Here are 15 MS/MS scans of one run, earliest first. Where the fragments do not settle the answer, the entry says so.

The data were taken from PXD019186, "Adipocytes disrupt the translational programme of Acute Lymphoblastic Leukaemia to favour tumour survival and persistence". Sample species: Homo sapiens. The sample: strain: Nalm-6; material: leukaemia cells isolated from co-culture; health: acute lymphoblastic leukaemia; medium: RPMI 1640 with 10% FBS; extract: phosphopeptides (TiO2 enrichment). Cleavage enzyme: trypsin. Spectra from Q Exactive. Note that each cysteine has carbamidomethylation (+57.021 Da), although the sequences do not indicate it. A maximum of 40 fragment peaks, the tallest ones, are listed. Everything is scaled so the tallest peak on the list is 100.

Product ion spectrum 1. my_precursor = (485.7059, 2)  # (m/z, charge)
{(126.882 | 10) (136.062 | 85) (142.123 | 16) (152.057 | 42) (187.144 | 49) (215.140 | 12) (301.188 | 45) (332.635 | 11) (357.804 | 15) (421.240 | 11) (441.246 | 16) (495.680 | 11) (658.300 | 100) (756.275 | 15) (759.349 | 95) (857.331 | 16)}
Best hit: ITGCAS(+79.97)PGK
Probability: 90%
Lower-ranked matches: none
Chemical formula: C36H64N11O16PS
Intensity explained: 63%
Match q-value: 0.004
Order taken from the database: G3-S6, P7-K9
Fragment ions: 301.188: y3, 756.275: y7, 857.331: y8, 215.140: b2, 441.246: y5-H3PO4, 658.300: y7-H3PO4, 759.349: y8-H3PO4, 187.144: a2

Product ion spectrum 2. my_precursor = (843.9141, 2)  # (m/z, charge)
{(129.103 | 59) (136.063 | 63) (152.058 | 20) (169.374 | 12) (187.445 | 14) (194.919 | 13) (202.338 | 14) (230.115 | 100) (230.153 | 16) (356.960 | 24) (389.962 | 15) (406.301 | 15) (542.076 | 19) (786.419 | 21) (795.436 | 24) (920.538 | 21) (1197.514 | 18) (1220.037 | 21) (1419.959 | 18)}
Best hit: no reliable match

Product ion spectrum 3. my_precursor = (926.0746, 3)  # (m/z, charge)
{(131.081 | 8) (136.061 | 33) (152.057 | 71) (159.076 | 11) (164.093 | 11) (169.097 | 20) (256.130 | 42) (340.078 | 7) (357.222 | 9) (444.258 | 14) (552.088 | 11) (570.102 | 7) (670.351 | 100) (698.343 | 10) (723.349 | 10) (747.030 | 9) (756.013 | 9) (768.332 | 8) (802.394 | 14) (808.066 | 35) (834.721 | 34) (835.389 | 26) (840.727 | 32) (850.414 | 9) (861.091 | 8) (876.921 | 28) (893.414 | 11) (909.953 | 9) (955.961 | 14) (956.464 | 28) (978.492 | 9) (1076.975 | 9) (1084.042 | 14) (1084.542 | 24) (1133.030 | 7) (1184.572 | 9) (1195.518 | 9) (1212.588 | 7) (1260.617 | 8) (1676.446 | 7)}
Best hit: SAPASPNHAGVLSAHSSGAQT(+79.97)PESLS(+79.97)R
Probability: 60%
Lower-ranked matches: SAPASPNHAGVLSAHSSGAQT(+79.97)PES(+79.97)LSR (confidence 20%); none of these (confidence 20%)
Fragment ions, assuming the first: 768.332: y6, 159.076: b2, 256.130: b3, 1260.617: b14, 850.414: b19^2, 357.222: y3-H3PO4, 444.258: y4-H3PO4, 670.351: y6-H3PO4, 1133.030: y22-H3PO4^2, 1084.542: b12-H2O, 955.961: b21-H3PO4^2, 131.081: a2, 893.414: precursor-H3PO4^3, 956.464: b21-H3PO4^2+i

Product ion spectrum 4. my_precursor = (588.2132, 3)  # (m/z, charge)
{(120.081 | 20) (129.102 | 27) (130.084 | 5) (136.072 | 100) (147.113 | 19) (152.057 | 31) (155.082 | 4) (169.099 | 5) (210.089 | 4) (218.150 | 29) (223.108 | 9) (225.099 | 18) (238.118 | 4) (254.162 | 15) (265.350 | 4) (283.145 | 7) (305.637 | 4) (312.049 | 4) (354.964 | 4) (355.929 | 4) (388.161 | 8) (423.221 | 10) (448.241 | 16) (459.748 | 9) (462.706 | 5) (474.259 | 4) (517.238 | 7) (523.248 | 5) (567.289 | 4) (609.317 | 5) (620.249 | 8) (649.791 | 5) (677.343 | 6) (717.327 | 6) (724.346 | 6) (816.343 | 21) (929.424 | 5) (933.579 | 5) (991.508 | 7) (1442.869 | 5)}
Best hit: YSHS(+79.97)YLS(+79.97)DSDTEAK
Probability: 40%
Lower-ranked matches: YSHS(+79.97)YLSDS(+79.97)DTEAK (confidence 20%); YSHSYLS(+79.97)DS(+79.97)DTEAK (confidence 20%); none of these (confidence 20%)
Fragment ions, assuming the first: 147.113: y1, 218.150: y2, 448.241: y4, 388.161: b3, 129.102: y1-H2O, 130.084: y1-NH3, 620.249: b5-H3PO4, 223.108: a2

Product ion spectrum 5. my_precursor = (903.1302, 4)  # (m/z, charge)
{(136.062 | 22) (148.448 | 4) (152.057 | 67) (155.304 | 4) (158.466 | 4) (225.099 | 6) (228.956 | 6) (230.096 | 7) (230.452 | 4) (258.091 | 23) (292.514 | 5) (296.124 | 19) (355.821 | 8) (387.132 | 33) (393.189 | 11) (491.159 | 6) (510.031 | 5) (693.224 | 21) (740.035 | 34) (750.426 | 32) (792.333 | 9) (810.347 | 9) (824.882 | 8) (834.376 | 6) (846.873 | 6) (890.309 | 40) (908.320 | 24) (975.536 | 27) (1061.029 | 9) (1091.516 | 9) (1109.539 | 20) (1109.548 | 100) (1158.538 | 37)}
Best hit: HSS(+79.97)VSDSQPCEPPSVGTEYSQGAS(+79.97)PQPQHQLK
Probability: 45%
Lower-ranked matches: HSSVS(+79.97)DSQPCEPPSVGTEYSQGAS(+79.97)PQPQHQLK (confidence 15%); HS(+79.97)SVSDSQPCEPPSVGTEYSQGAS(+79.97)PQPQHQLK (confidence 10%); HSS(+79.97)VSDSQPCEPPSVGTEYS(+79.97)QGASPQPQHQLK (confidence 5%); none of these (confidence 25%)
Fragment ions, assuming the first: 750.426: y6, 975.536: y8, 824.882: y14^2, 1158.538: y21^2, 225.099: b2, 491.159: b4, 693.224: b6, 908.320: b8, 1061.029: y20-H3PO4^2, 1109.548: y21-H3PO4^2, 393.189: b4-H3PO4, 810.347: b8-H3PO4, 890.309: b8-H2O, 230.096: int PC-CO, 258.091: int PC, 387.132: int PCE

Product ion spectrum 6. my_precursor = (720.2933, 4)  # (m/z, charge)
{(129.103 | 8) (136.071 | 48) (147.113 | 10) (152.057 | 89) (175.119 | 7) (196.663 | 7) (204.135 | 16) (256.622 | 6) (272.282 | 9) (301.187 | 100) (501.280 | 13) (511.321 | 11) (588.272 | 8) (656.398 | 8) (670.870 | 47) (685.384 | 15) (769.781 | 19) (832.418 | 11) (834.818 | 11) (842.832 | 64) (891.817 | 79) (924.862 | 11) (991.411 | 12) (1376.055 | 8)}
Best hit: GRLDSSEMDHS(+79.97)ENEDYTM(+15.99)SSPLPGK
Probability: 80%
Lower-ranked matches: none of these (confidence 20%)
Fragment ions: 147.113: y1, 204.135: y2, 301.187: y3, 511.321: y5, 685.384: y7, 832.418: y8, 991.411: b9, 769.781: b13^2, 891.817: b15^2, 129.103: y1-H2O, 256.622: b5-NH3^2, 842.832: b15-H3PO4^2

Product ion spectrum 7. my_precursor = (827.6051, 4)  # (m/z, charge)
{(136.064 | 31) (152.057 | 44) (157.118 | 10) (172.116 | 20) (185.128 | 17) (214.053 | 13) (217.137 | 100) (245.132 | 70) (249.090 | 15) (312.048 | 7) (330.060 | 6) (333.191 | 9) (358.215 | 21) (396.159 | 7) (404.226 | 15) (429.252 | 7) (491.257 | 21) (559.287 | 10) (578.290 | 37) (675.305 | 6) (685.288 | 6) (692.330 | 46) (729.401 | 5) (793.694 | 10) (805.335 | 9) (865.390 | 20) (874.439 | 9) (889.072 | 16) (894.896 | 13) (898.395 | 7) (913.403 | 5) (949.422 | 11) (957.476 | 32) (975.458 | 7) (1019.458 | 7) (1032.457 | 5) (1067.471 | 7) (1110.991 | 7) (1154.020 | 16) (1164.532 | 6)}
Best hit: MLLAAGSAASGNNHRDDDTAS(+79.97)VTS(+79.97)LNSSATGR
Probability: 45%
Lower-ranked matches: MLLAAGSAASGNNHRDDDTAS(+79.97)VT(+79.97)SLNSSATGR (confidence 10%); MLLAAGS(+79.97)AASGNNHRDDDTASVTS(+79.97)LNSSATGR (confidence 5%); MLLAAGSAAS(+79.97)GNNHRDDDTASVTS(+79.97)LNSSATGR (confidence 5%); none of these (confidence 35%)
Fragment ions, assuming the first: 333.191: y3, 404.226: y4, 491.257: y5, 578.290: y6, 692.330: y7, 245.132: b2, 358.215: b3, 429.252: b4, 949.422: b19^2, 675.305: y7-NH3, 874.439: y9-H3PO4, 1019.458: b21-H3PO4^2, 217.137: a2, 185.128: int LA

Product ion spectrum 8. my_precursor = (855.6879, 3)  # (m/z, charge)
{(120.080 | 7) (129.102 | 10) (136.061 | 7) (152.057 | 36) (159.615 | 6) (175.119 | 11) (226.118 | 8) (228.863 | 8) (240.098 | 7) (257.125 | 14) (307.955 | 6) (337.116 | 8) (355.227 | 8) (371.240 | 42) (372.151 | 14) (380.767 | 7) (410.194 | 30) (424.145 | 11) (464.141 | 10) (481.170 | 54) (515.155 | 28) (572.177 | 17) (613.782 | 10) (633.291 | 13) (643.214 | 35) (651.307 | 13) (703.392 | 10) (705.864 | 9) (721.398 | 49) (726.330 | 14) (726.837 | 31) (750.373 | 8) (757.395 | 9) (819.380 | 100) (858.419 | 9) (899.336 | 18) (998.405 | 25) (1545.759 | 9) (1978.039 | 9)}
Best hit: (-17.03)-QENCGAQQVPAGPGTST(+79.97)PPSS(+79.97)PVR
Probability: 30%
Lower-ranked matches: (-17.03)-QENCGAQQVPAGPGTS(+79.97)TPPSS(+79.97)PVR (confidence 25%); (-17.03)-QENCGAQQVPAGPGT(+79.97)STPPSS(+79.97)PVR (confidence 20%); none of these (confidence 25%)
Fragment ions, assuming the first: 175.119: y1, 371.240: y3, 819.380: y7, 410.194: y7^2, 515.155: b4, 572.177: b5, 643.214: b6, 899.336: b8, 998.405: b9, 721.398: y7-H3PO4, 337.116: b3-H2O, 226.118: int PAG, 257.125: int QQ

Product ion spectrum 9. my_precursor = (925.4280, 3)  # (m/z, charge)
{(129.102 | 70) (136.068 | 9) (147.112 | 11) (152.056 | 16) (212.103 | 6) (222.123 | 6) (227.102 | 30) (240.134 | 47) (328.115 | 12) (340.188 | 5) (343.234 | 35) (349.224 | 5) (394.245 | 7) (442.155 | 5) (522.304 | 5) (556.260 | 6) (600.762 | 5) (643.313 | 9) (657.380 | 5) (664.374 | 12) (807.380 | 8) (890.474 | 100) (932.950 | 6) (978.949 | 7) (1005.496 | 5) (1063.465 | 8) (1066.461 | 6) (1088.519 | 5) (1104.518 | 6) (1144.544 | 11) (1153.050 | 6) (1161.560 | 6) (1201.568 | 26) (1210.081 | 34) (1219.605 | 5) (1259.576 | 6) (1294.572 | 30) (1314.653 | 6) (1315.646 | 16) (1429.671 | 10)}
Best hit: EKPELSEPSHLNGPSS(+79.97)DPEAAFLSR
Probability: 45%
Lower-ranked matches: EKPELSEPSHLNGPS(+79.97)SDPEAAFLSR (confidence 35%); none of these (confidence 20%)
Fragment ions, assuming the first: 522.304: y4, 664.374: y6, 890.474: y8, 1005.496: y9, 1161.560: y11-H3PO4, 1315.646: y13-H3PO4, 1429.671: y14-H3PO4, 1210.081: y23-H3PO4^2, 240.134: b2-H2O, 340.188: int PEL, 556.260: int PELSE

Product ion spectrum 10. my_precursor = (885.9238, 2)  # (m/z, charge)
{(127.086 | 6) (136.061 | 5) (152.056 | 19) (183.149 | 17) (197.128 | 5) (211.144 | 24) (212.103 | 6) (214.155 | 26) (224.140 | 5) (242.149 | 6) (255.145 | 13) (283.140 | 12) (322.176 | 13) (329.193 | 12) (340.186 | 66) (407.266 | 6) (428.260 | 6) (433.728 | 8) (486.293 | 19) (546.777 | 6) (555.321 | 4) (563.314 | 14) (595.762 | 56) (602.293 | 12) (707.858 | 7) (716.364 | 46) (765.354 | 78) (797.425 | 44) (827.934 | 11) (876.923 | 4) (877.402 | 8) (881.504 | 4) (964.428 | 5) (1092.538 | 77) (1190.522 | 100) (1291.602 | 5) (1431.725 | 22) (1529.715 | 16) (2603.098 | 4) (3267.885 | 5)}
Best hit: no reliable match

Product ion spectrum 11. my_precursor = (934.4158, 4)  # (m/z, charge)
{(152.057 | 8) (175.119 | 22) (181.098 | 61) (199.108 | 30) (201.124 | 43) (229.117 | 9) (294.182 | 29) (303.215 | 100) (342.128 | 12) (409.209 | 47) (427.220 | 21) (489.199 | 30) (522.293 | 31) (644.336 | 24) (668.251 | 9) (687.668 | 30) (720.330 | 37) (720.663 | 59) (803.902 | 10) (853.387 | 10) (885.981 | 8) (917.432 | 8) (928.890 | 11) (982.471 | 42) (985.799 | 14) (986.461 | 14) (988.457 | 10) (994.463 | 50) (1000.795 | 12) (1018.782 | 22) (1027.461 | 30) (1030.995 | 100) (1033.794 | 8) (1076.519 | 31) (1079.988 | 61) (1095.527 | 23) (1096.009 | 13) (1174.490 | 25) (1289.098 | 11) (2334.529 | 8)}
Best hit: DLPTIPGVTS(+79.97)PSSDEPPMEASQSHLRNS(+79.97)PEDKR
Probability: 35%
Lower-ranked matches: DLPTIPGVTS(+79.97)PSSDEPPMEAS(+79.97)QSHLRNSPEDKR (confidence 10%); DLPTIPGVTS(+79.97)PSSDEPPMEASQS(+79.97)HLRNSPEDKR (confidence 10%); DLPTIPGVTSPS(+79.97)SDEPPMEASQSHLRNS(+79.97)PEDKR (confidence 10%); none of these (confidence 35%)
Fragment ions, assuming the first: 175.119: y1, 303.215: y2, 644.336: y5, 917.432: y15^2, 1079.988: y18^2, 720.330: y18^3, 229.117: b2, 427.220: b4, 803.902: y14-H3PO4^2, 982.471: y17-H3PO4^2, 1030.995: y18-H3PO4^2, 1095.527: y19-H3PO4^2, 409.209: b4-H2O, 522.293: b5-H2O, 201.124: a2, 181.098: int PT-H2O, 199.108: int PT, 342.128: int DEP, 720.663: y18^3+i

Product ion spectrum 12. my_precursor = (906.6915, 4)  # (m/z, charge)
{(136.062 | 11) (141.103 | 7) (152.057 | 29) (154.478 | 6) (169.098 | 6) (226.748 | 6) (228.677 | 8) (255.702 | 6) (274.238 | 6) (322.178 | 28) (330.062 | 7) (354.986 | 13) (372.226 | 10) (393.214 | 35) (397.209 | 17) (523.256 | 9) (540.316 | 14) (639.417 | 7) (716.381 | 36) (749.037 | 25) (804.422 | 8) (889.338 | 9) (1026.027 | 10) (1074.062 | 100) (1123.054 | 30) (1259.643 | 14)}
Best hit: (-17.03)-QLPALDGSLMGPESPPAQEEEAPVS(+79.97)PHKKPAPQK
Probability: 60%
Lower-ranked matches: none of these (confidence 40%)
Fragment ions: 372.226: y3, 540.316: y5, 1123.054: y20^2, 749.037: y20^3, 322.178: b3, 393.214: b4, 1074.062: y20-H3PO4^2, 141.103: int PA-CO, 169.098: int PA, 397.209: int PALD, 523.256: int PPAQE

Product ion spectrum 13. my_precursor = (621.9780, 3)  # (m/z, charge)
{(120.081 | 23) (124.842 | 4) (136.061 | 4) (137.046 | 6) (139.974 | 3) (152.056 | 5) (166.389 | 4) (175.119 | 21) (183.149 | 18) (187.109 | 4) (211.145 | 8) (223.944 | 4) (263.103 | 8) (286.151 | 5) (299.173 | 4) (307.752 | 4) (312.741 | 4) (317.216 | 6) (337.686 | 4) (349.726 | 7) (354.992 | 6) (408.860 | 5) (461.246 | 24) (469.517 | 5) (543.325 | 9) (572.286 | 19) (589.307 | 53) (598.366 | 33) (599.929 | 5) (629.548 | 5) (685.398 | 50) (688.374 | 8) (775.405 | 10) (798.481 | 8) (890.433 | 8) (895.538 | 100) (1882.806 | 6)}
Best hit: SDSQAS(+79.97)LTVPLSPQVVR
Probability: 30%
Lower-ranked matches: SDSQASLT(+79.97)VPLSPQVVR (confidence 25%); S(+79.97)DSQASLTVPLSPQVVR (confidence 20%); SDS(+79.97)QASLTVPLSPQVVR (confidence 15%)
Fragment ions, assuming the first: 175.119: y1, 598.366: y5, 685.398: y6, 798.481: y7, 895.538: y8, 688.374: y12^2, 183.149: int PL-CO, 211.145: int PL

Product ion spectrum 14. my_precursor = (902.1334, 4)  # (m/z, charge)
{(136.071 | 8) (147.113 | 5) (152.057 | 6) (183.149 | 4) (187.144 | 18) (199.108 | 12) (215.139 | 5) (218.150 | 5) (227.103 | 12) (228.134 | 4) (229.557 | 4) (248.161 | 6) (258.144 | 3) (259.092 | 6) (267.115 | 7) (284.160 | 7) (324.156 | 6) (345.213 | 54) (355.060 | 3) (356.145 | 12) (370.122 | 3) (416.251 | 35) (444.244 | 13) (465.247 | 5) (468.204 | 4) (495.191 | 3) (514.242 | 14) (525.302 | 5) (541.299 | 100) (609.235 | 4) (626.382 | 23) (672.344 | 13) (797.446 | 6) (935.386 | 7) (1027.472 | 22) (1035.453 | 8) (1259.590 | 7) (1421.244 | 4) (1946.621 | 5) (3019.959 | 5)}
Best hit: YMAENPTAGVVQEEEEDNLEYDS(+79.97)DGNPIAPTK
Probability: 85%
Lower-ranked matches: YMAENPTAGVVQEEEEDNLEY(+79.97)DSDGNPIAPTK (confidence 5%)
Chemical formula: C149H226N37O63PS
Intensity explained: 35%
Order taken from the database: Y1-E4, P6-G9, V10-D24, G25-N26, P27-I28
Fragment ions, assuming the first: 147.113: y1, 248.161: y2, 345.213: y3, 416.251: y4, 626.382: y6, 797.446: y8, 495.191: b4, 609.235: b5, 935.386: b9, 1259.590: y12-H3PO4, 267.115: a2, 228.134: int AGV, 525.302: int PTAGVV

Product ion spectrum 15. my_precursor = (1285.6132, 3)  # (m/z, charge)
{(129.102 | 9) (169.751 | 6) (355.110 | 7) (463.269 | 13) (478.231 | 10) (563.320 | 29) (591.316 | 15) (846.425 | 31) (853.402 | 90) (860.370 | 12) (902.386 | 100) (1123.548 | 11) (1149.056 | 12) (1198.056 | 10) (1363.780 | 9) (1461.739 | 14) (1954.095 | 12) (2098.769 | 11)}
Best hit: KPPGT(+79.97)PPPSALPLGAPPPDALPPGPTPEDS(+79.97)PSLETGSR
Probability: 40%
Lower-ranked matches: KPPGTPPPS(+79.97)ALPLGAPPPDALPPGPTPEDS(+79.97)PSLETGSR (confidence 5%); KPPGT(+79.97)PPPSALPLGAPPPDALPPGPT(+79.97)PEDSPSLETGSR (confidence 5%); none of these (confidence 50%)
Fragment ions, assuming the first: 846.425: y8, 902.386: y17^2, 1123.548: b11, 1461.739: b15, 853.402: y17-H3PO4^2, 463.269: b5-H3PO4, 1363.780: b15-H3PO4, 1954.095: b21-H3PO4, 478.231: int PPPDA, 563.320: int PPPSAL, 591.316: int PPPDAL